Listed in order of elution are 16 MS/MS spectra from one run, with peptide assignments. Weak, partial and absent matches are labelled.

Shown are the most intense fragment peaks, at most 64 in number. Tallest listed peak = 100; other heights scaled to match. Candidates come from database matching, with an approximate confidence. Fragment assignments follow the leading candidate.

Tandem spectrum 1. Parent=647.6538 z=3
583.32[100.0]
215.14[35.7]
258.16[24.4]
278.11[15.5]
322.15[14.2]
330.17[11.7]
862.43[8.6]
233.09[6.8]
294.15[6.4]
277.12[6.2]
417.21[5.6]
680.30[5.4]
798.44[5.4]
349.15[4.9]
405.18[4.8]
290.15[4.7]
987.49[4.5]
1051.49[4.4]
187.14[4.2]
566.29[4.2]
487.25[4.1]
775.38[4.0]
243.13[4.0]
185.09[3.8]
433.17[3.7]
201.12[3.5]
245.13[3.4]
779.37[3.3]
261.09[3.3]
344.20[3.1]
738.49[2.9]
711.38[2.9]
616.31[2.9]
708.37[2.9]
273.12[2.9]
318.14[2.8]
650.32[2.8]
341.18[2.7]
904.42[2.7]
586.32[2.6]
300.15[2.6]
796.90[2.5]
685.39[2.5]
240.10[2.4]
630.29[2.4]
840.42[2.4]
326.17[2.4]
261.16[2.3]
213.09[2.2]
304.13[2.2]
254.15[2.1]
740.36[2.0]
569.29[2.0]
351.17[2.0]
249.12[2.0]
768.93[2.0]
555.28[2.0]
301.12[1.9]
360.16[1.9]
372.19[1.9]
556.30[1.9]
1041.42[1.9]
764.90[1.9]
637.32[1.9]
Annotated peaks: 294.15: y_2 +M(+15.99)K, 637.32: y_5 +TIE, 862.43: y_7 +PQ, 569.29: y_9++ +M(+15.99)K, 740.36: y_12++ +DLN, 796.90: y_13++ +I, 555.28: y_14+++ +A, 278.11: b_2 +YN, 349.15: b_3 +A, 277.12: y_2-NH3, 405.18: y_3-H2O, 798.44: y_7-CH4SO, 487.25: y_8-NH3++, 708.37: y_12-CH4SO++, 764.90: y_13-CH4SO++, 261.09: b_2-NH3
Possible identities: {"YNAIDLNM(+15.99)KPQTIEM(+15.99)K": "90%"}

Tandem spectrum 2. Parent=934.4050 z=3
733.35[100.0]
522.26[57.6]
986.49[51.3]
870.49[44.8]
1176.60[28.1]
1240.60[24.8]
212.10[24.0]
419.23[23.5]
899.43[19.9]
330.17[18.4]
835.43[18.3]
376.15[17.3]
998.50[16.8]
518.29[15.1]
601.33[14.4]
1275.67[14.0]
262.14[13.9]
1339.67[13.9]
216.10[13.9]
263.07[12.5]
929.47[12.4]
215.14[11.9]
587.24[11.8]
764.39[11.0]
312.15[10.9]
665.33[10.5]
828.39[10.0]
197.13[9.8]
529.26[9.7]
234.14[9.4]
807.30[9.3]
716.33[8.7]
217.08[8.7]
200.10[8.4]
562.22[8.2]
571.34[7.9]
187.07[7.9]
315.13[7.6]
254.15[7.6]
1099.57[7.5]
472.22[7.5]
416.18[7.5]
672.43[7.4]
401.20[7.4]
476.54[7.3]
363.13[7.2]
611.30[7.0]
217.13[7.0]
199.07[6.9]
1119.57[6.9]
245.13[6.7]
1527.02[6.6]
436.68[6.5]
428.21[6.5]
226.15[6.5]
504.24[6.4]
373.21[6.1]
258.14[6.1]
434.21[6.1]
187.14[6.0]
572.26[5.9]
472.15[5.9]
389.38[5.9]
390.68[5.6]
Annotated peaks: 262.14: y_2 +DK, 522.26: y_4 +PY, 733.35: y_6 +PN, 929.47: y_8 +PV, 986.49: y_9 +G, 1099.57: y_10 +I, 216.10: b_2 +TN, 363.13: b_3 +M(+15.99), 504.24: y_4-H2O, 199.07: b_2-NH3, 807.30: b_7-H2O, 254.15: internal GPV, 376.15: internal PYD, 472.22: internal PNPY, 587.24: internal PNPYD
Possible identities: {"TNM(+15.99)DEFAMGSSNENSAIGPVPNPYDK": "90%"}
Likely also present: LTDAQVGNAVAYM(+15.99)VGQSK, 2+, precursor 934.46. Ions: 215.14: b_2, 234.14: y_2, 330.17: b_3, 401.20: b_4, 419.23: y_4, 518.29: y_5, 529.26: b_5, 665.33: y_6, 828.39: y_7, 899.43: y_8, 998.50: y_9, 1240.60: y_12, 1339.67: y_13

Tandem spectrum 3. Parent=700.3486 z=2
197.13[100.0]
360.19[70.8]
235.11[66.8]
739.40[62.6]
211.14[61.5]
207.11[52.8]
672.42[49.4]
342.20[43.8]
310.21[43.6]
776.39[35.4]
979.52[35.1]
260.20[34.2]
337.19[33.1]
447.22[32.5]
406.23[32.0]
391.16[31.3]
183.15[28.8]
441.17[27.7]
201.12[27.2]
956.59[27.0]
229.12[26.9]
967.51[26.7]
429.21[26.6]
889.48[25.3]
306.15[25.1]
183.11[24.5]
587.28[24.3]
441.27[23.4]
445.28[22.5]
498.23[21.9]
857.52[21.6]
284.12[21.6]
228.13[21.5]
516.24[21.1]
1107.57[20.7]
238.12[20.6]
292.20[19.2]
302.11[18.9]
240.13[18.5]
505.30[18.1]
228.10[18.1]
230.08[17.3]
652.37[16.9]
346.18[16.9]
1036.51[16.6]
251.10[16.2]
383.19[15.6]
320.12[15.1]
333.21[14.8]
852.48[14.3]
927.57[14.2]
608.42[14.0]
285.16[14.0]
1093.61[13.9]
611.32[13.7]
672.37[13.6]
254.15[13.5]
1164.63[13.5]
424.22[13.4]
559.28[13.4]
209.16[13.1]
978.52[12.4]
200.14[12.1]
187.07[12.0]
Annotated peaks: 360.19: y_6++, 776.39: y_7 +G, 889.48: y_8 +L, 1036.51: y_9 +M(+15.99), 201.12: b_2 +VT, 183.11: b_2-H2O, 346.18: b_3-H2O, 447.22: b_4-CH4SO
Possible identities: {"VTYM(+15.99)LGWDAVTK": "85%"}
Likely also present: INGM(+15.99)DISFVTSAK, 2+, precursor 699.85. Ions: 228.13: b_2, 285.16: b_3, 406.23: y_4, 505.30: y_5, 652.37: y_6, 739.40: y_7, 852.48: y_8, 967.51: y_9

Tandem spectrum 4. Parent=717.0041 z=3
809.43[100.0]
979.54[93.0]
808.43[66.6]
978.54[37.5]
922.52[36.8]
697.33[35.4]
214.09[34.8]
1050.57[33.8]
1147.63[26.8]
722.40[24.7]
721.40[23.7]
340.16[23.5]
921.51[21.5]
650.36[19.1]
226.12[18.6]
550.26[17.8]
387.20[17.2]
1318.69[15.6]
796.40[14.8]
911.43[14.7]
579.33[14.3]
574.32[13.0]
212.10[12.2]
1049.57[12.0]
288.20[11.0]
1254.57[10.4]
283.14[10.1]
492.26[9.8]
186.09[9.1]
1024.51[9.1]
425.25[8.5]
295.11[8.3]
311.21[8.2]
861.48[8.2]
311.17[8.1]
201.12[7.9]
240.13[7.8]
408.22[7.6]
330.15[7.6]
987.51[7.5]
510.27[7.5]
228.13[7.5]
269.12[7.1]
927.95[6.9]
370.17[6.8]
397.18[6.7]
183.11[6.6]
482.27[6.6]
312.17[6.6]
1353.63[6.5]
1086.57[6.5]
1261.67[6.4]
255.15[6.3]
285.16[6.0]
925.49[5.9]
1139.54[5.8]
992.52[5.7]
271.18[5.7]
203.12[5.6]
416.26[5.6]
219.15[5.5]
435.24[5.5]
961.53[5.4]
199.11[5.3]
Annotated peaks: 387.20: y_3 +PDR, 550.26: y_4 +Y, 697.33: y_5 +F, 796.40: y_6 +V, 911.43: y_7 +D, 1024.51: y_8 +L, 1139.54: y_9 +D, 1254.57: y_10 +D, 1353.63: y_11 +V, 295.11: b_2 +FM(+15.99), 370.17: y_3-NH3, 340.16: y_5-H2O++
Possible identities: {"FM(+15.99)SVGEKVDDLDVFYPDR picked at isotope +1": "90%"}

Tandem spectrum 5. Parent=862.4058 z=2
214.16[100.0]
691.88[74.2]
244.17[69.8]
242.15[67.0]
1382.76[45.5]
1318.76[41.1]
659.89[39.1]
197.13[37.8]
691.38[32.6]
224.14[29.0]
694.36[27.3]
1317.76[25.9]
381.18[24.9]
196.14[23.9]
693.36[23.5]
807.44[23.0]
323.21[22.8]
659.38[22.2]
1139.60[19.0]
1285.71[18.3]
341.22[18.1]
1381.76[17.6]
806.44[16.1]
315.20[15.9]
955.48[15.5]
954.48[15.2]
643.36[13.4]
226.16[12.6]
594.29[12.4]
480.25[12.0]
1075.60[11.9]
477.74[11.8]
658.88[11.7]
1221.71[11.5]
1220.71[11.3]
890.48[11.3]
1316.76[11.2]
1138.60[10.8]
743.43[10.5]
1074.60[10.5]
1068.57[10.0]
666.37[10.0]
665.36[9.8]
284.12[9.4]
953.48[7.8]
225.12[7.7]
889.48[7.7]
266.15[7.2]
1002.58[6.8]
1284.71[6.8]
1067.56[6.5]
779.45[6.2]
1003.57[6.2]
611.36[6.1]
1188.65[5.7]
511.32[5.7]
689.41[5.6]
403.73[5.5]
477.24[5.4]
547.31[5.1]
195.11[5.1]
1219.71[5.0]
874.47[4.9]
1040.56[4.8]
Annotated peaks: 547.31: y_5, 743.43: y_7 +PV, 874.47: y_8 +M
Possible identities: {"WEGDTNFMPVLGETK": "60%"}

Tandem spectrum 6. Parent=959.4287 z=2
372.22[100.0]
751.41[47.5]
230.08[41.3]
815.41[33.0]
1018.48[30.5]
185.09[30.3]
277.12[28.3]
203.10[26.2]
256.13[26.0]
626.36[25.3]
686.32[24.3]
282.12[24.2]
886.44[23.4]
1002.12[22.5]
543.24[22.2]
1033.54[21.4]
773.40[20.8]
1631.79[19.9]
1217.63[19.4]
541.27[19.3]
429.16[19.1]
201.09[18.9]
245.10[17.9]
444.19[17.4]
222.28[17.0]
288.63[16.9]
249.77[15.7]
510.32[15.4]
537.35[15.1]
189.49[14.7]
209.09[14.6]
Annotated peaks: 372.22: y_4, 815.41: y_8, 886.44: y_9 +A, 230.08: b_2 +DN, 751.41: y_8-CH4SO, 1217.63: y_12-CH4SO, 444.19: internal PM(+15.99)AQ
Possible identities: {"DNFEMTFFAPM(+15.99)AQPGAK": "90%"}

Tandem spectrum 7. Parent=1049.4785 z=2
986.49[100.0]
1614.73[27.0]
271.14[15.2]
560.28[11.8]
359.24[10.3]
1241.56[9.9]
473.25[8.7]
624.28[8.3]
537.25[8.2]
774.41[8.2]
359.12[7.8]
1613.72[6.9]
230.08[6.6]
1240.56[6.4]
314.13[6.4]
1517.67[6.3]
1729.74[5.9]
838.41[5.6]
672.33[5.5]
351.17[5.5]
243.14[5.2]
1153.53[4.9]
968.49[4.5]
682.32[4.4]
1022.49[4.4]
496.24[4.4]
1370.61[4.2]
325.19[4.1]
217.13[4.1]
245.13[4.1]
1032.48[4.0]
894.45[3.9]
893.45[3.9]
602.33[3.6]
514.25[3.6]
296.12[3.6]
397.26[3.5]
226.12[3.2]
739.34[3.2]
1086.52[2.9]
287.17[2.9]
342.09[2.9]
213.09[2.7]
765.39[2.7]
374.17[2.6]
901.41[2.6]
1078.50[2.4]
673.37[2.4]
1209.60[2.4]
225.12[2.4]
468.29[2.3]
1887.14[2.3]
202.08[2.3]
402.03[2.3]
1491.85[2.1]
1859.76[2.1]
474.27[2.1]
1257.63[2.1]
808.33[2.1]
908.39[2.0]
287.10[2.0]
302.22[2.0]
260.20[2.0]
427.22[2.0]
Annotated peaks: 359.24: y_3 +AIR, 474.27: y_4 +D, 602.33: y_6 +GA, 765.39: y_7 +Y, 893.45: y_8 +Q, 1022.49: y_9 +E, 1153.53: y_10 +M, 1240.56: y_11 +S, 1613.72: y_14 +PFE, 271.14: b_3 +GNV, 243.14: a_3, 894.45: y_8 iso1
Possible identities: {"GNVVDPFESMEQYGADAIR": "99%"}

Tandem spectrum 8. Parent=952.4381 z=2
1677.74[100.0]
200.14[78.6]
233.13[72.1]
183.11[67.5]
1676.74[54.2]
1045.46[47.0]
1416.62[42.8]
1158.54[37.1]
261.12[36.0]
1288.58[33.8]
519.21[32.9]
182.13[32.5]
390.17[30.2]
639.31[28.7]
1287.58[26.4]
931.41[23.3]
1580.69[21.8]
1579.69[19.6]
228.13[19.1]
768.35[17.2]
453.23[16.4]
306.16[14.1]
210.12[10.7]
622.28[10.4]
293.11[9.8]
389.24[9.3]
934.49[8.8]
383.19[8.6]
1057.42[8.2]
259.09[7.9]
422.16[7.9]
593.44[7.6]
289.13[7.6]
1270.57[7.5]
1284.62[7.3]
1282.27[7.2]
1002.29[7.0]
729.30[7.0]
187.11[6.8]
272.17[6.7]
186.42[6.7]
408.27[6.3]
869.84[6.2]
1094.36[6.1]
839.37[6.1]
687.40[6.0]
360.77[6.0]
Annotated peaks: 306.16: y_2 +MR, 453.23: y_3 +F, 639.31: y_4 +W, 768.35: y_5 +E, 931.41: y_6 +Y, 1045.46: y_7 +N, 1158.54: y_8 +L, 1287.58: y_9 +E, 1416.62: y_10 +E, 1579.69: y_11 +Y, 1676.74: y_12 +P, 228.13: b_2 +QV, 289.13: y_2-NH3, 622.28: y_4-NH3, 210.12: b_2-H2O, 729.30: b_6-NH3, 1580.69: b_12-H2O, 200.14: a_2, 233.13: internal PY-CO, 259.09: internal EE, 261.12: internal PY, 293.11: internal YE, 390.17: internal PYE, 422.16: internal YEE, 519.21: internal PYEE, 1288.58: y_9 iso1, 1677.74: y_12 iso1
Possible identities: {"QVPYEELNYEWFMR": "99%"}

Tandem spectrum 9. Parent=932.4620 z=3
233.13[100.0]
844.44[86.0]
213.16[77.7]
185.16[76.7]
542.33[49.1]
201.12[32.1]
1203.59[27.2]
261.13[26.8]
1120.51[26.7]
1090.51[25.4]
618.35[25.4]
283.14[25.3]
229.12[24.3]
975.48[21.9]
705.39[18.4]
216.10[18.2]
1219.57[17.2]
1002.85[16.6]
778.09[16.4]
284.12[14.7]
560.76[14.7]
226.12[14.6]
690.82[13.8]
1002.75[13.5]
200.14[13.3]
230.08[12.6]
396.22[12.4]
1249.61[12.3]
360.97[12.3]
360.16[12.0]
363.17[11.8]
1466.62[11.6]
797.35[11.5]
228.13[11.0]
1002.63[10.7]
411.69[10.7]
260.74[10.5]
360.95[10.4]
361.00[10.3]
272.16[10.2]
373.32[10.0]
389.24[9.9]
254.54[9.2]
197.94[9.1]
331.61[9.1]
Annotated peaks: 389.24: y_3 +LEK, 618.35: y_6 +GTA, 844.44: y_8 +PE, 975.48: y_9 +M, 1090.51: y_10 +D, 1203.59: y_11 +I, 261.13: b_2 +M(+15.99)L, 690.82: b_11++, 272.16: y_5-H2O++, 233.13: a_2, 284.12: internal PEG, 360.16: internal PFD
Possible identities: {"M(+15.99)LPFDNKNEFQVIIDMPEGTALEK": "90%"}

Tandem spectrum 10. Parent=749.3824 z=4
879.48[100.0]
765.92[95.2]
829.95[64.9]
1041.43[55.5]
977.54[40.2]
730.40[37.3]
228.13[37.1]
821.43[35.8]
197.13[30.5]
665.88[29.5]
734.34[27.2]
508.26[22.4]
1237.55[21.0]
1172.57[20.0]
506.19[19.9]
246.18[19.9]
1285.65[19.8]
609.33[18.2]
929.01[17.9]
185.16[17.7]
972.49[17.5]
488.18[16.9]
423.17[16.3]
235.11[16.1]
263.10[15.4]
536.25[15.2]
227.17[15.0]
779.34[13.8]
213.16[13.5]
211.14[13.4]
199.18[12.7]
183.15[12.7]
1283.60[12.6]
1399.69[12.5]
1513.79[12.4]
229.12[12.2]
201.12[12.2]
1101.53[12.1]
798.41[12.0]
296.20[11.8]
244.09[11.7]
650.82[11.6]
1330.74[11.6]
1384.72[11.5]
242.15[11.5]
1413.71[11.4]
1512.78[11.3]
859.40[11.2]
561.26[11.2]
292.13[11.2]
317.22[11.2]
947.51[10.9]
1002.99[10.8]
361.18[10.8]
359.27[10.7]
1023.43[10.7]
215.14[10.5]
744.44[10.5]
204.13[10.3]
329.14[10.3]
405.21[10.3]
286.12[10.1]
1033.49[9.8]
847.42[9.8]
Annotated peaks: 246.18: y_2 +VK, 359.27: y_3 +L, 947.51: y_8, 609.33: y_10++ +NR, 1330.74: y_11 +I, 665.88: y_11++, 730.40: y_12++ +E, 765.92: y_13++ +A, 829.95: y_14++ +Q, 879.48: y_15++ +V, 929.01: y_16++ +V, 977.54: y_17++ +P, 423.17: b_4, 536.25: b_5 +I, 779.34: b_7 +QD, 1041.43: b_9 +FD, 1237.55: b_11 +PV, 1513.79: y_13-NH3, 821.43: y_14-NH3++, 1023.43: b_9-H2O, 508.26: a_5, 185.16: internal LV-CO, 197.13: internal PV, 213.16: internal LV, 228.13: internal VQ, 235.11: internal SF, 242.15: internal IQ, 244.09: internal QD, 263.10: internal DF, 292.13: internal SFG, 296.20: internal PVV, 329.14: internal QAE, 405.21: internal SFGI, 506.19: internal QDFD
Possible identities: {"MSFGIQDFDPVVQAEINRPQSFELVK": "99%"}

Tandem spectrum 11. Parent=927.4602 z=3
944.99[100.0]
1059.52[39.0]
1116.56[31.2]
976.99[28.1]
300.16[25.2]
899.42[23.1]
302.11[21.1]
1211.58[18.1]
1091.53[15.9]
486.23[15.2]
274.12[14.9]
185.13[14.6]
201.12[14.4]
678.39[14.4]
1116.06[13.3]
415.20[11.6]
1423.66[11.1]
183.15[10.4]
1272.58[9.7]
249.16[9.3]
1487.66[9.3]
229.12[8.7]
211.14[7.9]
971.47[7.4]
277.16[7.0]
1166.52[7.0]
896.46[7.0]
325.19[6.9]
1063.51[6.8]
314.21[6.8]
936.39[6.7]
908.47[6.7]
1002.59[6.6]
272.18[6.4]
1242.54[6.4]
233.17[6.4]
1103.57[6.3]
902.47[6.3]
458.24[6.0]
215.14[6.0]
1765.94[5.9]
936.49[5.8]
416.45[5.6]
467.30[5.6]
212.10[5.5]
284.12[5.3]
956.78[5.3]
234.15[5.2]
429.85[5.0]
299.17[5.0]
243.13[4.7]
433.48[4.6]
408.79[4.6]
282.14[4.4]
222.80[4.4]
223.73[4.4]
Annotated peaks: 1487.66: y_11, 976.99: y_15++, 1091.53: y_18++ +GGD, 185.13: b_2 +AI, 300.16: b_3 +D, 486.23: b_4 +W, 1211.58: y_9-CH4SO, 1423.66: y_11-CH4SO, 944.99: y_15-CH4SO++, 1059.52: y_18-CH4SO++, 282.14: b_3-H2O, 458.24: a_4
Possible identities: {"AIDWLGGDPLVRPDWYELM(+15.99)QYAR": "90%"}

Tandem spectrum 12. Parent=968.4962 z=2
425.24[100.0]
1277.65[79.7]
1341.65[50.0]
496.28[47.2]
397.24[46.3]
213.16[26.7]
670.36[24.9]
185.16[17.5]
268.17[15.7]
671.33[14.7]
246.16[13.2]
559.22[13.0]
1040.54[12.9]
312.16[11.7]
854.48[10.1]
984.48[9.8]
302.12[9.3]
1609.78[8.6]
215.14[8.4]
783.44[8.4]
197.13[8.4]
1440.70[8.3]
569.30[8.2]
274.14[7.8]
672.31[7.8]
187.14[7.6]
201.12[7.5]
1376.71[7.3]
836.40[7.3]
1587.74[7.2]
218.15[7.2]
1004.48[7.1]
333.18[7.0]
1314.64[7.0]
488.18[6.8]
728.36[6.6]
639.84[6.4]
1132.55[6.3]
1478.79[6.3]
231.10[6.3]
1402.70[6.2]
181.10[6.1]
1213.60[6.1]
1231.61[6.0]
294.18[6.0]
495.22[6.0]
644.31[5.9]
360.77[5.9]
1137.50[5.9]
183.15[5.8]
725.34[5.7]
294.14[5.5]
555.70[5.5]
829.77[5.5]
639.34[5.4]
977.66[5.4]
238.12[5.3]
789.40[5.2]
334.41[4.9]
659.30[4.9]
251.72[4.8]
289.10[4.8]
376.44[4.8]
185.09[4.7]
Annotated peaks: 294.18: y_2 +FK, 569.30: y_5 +GFA, 670.36: y_6 +T, 783.44: y_7 +I, 854.48: y_8 +A, 1040.54: y_10 +GE, 1341.65: y_13 +PGM(+15.99), 671.33: y_13++, 1440.70: y_14 +V, 312.16: b_3 +(-17.03)-QSL, 425.24: b_4 +L, 496.28: b_5 +A, 1277.65: y_13-CH4SO, 1376.71: y_14-CH4SO, 294.14: b_3-H2O, 397.24: a_4, 268.17: internal AVP, 302.12: internal PGM(+15.99), 488.18: internal PGM(+15.99)GE, 559.22: internal PGM(+15.99)GEA
Possible identities: {"(-17.03)-QSLLAVPGM(+15.99)GEAITGFAFK": "99%"}

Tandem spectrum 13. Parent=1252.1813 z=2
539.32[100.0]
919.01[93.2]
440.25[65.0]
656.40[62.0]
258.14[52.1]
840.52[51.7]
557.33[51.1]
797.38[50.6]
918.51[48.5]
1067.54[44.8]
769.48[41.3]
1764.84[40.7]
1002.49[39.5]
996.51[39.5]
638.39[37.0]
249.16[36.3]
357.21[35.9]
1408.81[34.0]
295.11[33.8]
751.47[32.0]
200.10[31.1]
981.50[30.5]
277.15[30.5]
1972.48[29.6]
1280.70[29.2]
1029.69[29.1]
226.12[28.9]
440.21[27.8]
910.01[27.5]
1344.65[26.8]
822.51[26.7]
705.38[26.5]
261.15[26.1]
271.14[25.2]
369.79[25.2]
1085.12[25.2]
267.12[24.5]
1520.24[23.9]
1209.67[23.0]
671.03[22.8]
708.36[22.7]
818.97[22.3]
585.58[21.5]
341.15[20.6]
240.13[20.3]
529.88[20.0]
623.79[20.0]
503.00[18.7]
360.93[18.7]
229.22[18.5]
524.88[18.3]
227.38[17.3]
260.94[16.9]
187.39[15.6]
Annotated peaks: 261.15: y_2 +IE, 258.14: b_3 +SGI, 357.21: b_4 +V, 557.33: b_6 +TV, 656.40: b_7 +V, 769.48: b_8 +L, 840.52: b_9 +A, 818.97: b_18++, 918.51: b_20++ +QA, 240.13: b_3-H2O, 440.25: b_5-H2O, 539.32: b_6-H2O, 638.39: b_7-H2O, 751.47: b_8-H2O, 822.51: b_9-H2O, 271.14: internal AAQ, 341.15: internal PGDA, 440.21: internal PGDAV, 919.01: b_20++ iso1
Possible identities: {"SGIVTVVLAKPGDAVSAAQALMYIE": "90%"}

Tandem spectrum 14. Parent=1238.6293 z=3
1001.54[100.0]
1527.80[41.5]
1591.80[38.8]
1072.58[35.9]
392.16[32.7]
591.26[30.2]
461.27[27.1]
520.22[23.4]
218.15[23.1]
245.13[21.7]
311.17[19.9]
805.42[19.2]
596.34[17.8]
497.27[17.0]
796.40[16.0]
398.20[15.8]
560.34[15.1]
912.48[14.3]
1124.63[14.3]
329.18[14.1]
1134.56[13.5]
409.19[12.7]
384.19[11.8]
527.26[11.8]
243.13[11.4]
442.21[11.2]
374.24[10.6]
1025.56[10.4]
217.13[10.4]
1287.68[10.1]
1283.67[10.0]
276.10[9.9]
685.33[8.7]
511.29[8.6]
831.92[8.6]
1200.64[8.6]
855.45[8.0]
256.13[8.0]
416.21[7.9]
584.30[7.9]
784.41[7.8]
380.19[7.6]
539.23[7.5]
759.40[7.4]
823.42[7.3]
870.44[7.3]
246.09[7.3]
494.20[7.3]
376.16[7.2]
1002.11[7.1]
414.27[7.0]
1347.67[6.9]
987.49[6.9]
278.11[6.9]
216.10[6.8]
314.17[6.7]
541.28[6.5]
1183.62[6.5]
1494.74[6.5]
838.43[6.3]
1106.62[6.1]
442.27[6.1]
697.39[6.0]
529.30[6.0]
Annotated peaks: 218.15: y_2 +AK, 374.24: y_4 +GV, 461.27: y_5 +S, 560.34: y_6 +V, 805.42: y_8 +NM, 1001.54: y_10 +PV, 1072.58: y_11 +A, 1200.64: y_12 +Q, 1347.67: y_13 +M(+15.99), 1494.74: y_14 +F, 1591.80: y_15 +P, 796.40: y_15++, 329.18: b_4, 442.27: b_5 +L, 529.30: b_6 +S, 697.39: b_8 +PA, 912.48: b_10 +SQ, 1025.56: b_11 +L, 1124.63: b_12 +V, 1183.62: y_12-NH3, 1283.67: y_13-CH4SO, 1527.80: y_15-CH4SO, 311.17: b_4-H2O, 511.29: b_6-H2O, 1106.62: b_12-H2O, 414.27: a_5, 216.10: internal SQ, 217.13: internal FP-CO, 243.13: internal IE, 245.13: internal FP, 246.09: internal NM, 256.13: internal SPA, 276.10: internal M(+15.99)Q, 278.11: internal YN, 314.17: internal IEA, 376.16: internal NNF, 384.19: internal PASQ, 392.16: internal PFM(+15.99), 442.21: internal PVNM, 494.20: internal FM(+15.99)QA, 497.27: internal PASQL, 520.22: internal PFM(+15.99)Q, 539.23: internal YNNF, 541.28: internal PVNMV, 591.26: internal PFM(+15.99)QA, 596.34: internal PASQLV
Possible identities: {"IASGLSPASQLVYNNFIEAFPFM(+15.99)QAPVNMVSGVAK": "99%"}

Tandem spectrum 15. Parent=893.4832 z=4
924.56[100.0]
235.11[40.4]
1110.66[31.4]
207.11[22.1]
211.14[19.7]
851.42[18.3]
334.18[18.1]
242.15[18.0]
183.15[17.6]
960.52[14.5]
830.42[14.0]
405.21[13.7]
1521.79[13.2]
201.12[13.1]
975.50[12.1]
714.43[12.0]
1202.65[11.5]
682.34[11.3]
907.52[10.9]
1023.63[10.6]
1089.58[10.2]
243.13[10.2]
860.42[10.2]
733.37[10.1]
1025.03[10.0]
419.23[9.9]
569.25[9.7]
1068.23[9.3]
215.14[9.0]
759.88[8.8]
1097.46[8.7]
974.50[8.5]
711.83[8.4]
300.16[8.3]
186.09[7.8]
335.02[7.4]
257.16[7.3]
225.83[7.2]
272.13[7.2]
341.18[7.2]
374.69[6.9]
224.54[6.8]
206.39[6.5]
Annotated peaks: 714.43: y_6, 924.56: y_8 +PL, 1023.63: y_9 +V, 1110.66: y_10 +S, 569.25: b_10++, 682.34: b_12++ +II, 974.50: b_18++, 860.42: b_16-H2O++, 300.16: internal TTP
Possible identities: {"TMTTVHEAHEIIATTTPLIEATVSVPLLQLQGR": "60%"}

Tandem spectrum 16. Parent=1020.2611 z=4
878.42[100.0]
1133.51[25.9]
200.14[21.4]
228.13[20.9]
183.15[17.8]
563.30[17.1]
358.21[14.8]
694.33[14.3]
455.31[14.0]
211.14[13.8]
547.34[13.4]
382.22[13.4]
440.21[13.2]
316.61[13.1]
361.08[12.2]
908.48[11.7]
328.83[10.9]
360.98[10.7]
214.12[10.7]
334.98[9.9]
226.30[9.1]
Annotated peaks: 563.30: y_5, 694.33: y_6 +M, 878.42: y_8 +PS, 228.13: b_2 +NL, 200.14: a_2, 183.15: internal PL-CO, 211.14: internal PL, 214.12: internal VN, 358.21: internal FPL
Possible identities: {"NLVQENTLTVNDLVFPLFVM(+15.99)PGTNAVEEVPSMPGSFR": "60%"}

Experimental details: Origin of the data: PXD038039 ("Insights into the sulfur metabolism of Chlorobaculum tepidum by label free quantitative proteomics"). The specimen is from Chlorobaculum tepidum TLS. Proteolytic enzyme: trypsin. The peptide ions were fragmented by HCD.